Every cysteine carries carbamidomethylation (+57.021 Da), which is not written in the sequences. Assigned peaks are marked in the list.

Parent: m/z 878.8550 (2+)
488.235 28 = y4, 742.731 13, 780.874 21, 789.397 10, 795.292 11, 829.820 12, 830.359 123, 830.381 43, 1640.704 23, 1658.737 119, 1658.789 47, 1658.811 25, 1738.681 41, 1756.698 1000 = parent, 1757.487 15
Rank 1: RVS[Phospho]RSSFSS[Phospho]DPDEK
Estimated confidence: 10%
Other candidates: RVSRS[Phospho]SFSS[Phospho]DPDEK (10%); RVSRSS[Phospho]FSS[Phospho]DPDEK (5%); RVSRSSFS[Phospho]S[Phospho]DPDEK (5%)
Same sequence; the site is what is uncertain.
Precursor neutral mass: 1755.695 Da

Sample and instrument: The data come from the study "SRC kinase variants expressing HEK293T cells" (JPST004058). The sample was prepared from Homo sapiens. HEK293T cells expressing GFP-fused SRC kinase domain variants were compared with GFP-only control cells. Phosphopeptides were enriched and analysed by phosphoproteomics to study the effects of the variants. Sample details: strain: HEK293T; material: cell lysate; extract: TiO2 phosphopeptide enrichment. Protease used: trypsin.